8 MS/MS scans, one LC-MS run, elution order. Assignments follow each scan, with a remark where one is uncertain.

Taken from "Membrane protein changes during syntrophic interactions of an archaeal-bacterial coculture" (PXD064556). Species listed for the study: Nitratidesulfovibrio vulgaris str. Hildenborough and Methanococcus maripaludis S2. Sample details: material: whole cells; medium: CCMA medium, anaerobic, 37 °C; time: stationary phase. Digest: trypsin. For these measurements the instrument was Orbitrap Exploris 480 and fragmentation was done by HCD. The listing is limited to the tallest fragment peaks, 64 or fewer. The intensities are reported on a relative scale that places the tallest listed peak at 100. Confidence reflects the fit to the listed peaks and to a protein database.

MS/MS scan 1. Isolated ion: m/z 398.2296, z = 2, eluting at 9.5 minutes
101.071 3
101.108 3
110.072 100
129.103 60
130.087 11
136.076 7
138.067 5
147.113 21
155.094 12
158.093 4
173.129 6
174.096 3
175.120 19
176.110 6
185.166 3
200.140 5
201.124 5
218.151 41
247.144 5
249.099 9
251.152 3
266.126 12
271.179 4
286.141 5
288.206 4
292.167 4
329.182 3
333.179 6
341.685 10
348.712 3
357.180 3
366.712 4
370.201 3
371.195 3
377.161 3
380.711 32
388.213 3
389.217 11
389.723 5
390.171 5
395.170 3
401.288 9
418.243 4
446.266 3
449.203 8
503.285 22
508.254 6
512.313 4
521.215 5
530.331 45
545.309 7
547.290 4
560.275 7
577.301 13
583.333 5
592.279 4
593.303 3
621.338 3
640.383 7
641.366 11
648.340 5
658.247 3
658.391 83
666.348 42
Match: KYGLDAK picked at isotope +1
Estimated confidence: very likely, 90%
Modified residues: none; Residues whose order the peaks leave open: none
Explained peaks: y_1 (147.113) | y_2 (218.151) | y_3 (333.179) | y_4 (446.266) | y_5 (503.285) | y_6 (666.348) | b_2 (292.167) | b_5 (577.301) | b_6 (648.340) | y_1-H2O (129.103) | y_1-NH3 (130.087) | y_2-H2O (200.140) | y_2-NH3 (201.124) | b_5-NH3 (560.275) | a_1 (101.108) | p-NH3²⁺ (389.217) | GLD internal (286.141) | GLDA internal (357.180) | YGLD internal (449.203) | imm(Y) (136.076)

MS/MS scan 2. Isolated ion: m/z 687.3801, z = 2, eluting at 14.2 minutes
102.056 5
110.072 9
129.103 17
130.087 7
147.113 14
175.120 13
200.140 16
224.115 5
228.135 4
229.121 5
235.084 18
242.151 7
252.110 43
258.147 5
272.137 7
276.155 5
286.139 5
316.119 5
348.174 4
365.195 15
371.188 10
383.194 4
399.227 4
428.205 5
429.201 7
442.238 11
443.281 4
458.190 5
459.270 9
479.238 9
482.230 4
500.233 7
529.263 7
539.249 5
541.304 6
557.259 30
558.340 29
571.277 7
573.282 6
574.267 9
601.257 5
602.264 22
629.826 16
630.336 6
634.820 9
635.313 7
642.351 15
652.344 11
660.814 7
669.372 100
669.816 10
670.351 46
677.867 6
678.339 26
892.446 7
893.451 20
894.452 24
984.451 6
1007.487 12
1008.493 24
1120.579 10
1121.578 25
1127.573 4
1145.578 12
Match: unassigned

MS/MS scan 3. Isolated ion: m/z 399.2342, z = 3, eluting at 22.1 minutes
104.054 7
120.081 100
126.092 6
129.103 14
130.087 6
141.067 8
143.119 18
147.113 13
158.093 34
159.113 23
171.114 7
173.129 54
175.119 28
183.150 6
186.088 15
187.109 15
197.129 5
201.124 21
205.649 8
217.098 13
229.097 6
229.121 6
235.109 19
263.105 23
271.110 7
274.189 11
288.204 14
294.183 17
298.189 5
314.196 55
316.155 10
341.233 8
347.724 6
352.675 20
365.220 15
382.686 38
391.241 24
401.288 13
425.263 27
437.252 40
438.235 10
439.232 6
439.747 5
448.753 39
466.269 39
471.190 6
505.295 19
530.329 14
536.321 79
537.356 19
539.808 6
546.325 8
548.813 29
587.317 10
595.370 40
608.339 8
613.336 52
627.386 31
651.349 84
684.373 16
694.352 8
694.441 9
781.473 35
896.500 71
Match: VSLDSVK(+42.01)HIR
Estimated confidence: near certain, 99%
Modified residues: acetylation on K7; Error: +7.3 ppm; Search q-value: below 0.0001; Species: Nitratidesulfovibrio vulgaris; Residues whose order the peaks leave open: none
Explained peaks: y_1 (175.119) | y_2 (288.204) | y_3 (425.263) | y_4 (595.370) | y_4²⁺ (298.189) | y_5 (694.441) | y_5²⁺ (347.724) | y_6 (781.473) | y_6²⁺ (391.241) | y_7 (896.500) | y_7²⁺ (448.753) | y_8²⁺ (505.295) | y_9²⁺ (548.813) | b_2 (187.109) | y_1-NH3 (158.093) | y_7-H2O²⁺ (439.747) | y_9-H2O²⁺ (539.808) | a_2 (159.113) | imm(K(ac)-NH3) (126.092) | imm(K(ac)) (143.119)
Further peaks fit a co-eluting peptide: NAFTAFK, charge 2, m/z 399.71; its peaks: y_1 (147.113) | b_2 (186.088) | y_2 (294.183) | y_3 (365.220) | y_4 (466.269) | y_5 (613.336) | y_6 (684.373)

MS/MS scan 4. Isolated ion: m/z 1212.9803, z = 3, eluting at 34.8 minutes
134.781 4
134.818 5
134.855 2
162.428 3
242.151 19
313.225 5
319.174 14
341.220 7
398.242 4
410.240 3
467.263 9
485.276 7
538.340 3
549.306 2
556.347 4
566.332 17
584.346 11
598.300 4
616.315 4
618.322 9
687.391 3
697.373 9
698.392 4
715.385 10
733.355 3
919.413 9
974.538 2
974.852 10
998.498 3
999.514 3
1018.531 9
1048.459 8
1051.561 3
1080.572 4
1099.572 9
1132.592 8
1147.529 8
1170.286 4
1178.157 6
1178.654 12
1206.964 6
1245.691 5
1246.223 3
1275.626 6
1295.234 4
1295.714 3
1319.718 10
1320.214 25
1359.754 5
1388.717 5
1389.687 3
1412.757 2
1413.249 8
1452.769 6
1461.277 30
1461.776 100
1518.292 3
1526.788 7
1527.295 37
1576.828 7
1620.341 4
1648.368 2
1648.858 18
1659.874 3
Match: unidentified
Seems to contain ions of: GALVGSVMPGEPADKAGIKAGDILLKVEGEDIADSGR, charge 3, m/z 1212.65; its peaks: b_3 (242.151) | y_3 (319.174) | b_4 (341.220) | b_5 (398.242) | y_6 (618.322) | b_8 (715.385) | y_9 (919.413) | b_11 (998.498) | y_10 (1048.459) | y_11 (1147.529) | y_12 (1275.626)

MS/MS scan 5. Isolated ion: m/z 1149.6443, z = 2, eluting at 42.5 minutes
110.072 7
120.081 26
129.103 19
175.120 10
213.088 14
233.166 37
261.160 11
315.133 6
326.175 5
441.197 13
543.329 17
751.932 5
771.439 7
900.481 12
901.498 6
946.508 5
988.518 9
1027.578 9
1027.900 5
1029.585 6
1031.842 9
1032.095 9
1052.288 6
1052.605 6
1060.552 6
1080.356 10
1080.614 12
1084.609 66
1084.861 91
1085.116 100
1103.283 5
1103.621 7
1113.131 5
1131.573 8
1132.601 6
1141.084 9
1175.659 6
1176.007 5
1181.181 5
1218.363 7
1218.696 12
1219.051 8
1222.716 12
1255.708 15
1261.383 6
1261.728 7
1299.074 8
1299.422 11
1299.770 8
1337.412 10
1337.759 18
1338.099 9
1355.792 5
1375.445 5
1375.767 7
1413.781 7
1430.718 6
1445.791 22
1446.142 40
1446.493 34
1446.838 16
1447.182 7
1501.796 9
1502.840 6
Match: no confident match

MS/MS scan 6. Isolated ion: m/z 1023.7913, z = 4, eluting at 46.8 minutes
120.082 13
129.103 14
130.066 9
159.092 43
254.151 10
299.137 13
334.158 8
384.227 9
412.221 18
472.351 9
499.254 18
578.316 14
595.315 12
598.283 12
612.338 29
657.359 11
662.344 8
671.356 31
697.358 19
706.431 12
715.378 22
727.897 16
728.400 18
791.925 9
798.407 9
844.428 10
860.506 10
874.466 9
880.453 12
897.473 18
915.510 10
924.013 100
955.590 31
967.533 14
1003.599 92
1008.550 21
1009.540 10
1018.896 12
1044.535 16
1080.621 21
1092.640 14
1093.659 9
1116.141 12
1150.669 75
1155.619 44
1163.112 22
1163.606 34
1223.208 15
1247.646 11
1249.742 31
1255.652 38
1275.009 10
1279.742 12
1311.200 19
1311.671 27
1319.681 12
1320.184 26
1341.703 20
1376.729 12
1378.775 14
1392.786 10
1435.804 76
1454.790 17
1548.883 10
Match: no peptide assigned
Seems to contain ions of: ISPSNIGEVFPSIYGVVLR, charge 2, m/z 1024.08; its peaks: b_5 (499.254) | b_6 (612.338) | b_9 (897.473) | y_9 (1003.599) | b_10 (1044.535) | y_10 (1150.669) | b_13 (1341.703) | y_12 (1378.775) | y_14 (1548.883)

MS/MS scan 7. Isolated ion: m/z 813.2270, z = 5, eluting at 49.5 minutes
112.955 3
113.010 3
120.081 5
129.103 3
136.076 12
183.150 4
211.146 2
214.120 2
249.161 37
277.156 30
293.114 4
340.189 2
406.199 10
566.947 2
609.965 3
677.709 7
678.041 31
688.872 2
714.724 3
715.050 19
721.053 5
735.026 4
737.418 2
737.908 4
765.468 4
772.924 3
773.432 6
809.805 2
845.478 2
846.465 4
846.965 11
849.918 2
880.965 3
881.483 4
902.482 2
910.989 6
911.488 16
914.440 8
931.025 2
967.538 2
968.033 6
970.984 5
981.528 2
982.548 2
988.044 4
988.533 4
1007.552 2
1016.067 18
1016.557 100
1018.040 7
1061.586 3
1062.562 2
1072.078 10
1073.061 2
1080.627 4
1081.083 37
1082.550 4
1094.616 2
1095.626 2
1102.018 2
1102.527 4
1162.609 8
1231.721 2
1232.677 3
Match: RDKHEFERVESAVDEIFDVALSLHGTLSGEHGIGLAK
Estimated confidence: toss-up, 60%
Explained peaks: y_9 (881.483) | y_14²⁺ (688.872) | y_17²⁺ (845.478) | y_20²⁺ (988.044) | y_21²⁺ (1061.586) | b_14²⁺ (849.918) | b_14³⁺ (566.947) | b_15²⁺ (914.440) | b_15³⁺ (609.965) | b_16²⁺ (970.984) | b_18²⁺ (1102.018) | b_18³⁺ (735.026) | y_1-H2O (129.103) | p-NH3⁵⁺ (809.805) | imm(F) (120.081) | b_18²⁺+i (1102.527)

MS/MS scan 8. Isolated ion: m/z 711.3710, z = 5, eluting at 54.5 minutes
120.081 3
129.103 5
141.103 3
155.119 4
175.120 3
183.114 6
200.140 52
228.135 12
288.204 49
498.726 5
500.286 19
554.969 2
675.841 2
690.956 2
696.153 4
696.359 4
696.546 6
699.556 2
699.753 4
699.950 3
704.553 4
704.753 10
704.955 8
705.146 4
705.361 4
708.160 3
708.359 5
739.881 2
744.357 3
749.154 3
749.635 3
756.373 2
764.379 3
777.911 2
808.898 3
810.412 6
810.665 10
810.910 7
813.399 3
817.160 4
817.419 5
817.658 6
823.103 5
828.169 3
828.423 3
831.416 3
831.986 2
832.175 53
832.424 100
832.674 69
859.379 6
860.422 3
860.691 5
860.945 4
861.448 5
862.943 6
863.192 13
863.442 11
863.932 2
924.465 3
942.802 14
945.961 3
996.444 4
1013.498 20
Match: NISMDILRDIGRDEFDALKQLLHDEDPDIR
Estimated confidence: very likely, 90%
Modified residues: none; Error: +14.3 ppm; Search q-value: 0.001; Species: Nitratidesulfovibrio vulgaris; Residues whose order the peaks leave open: N1-I2, S3-D9, I10-D16, A17-L18, Q20-L22, E25-D26, P27-D28
Explained peaks: y_1 (175.120) | y_2 (288.204) | y_4 (500.286) | y_6 (744.357) | y_7 (859.379) | y_8 (996.444) | y_8²⁺ (498.726) | y_11²⁺ (675.841) | y_12²⁺ (739.881) | y_14³⁺ (554.969) | y_21³⁺ (832.424) | b_2 (228.135) | b_16²⁺ (945.961) | a_2 (200.140) | imm(F) (120.081)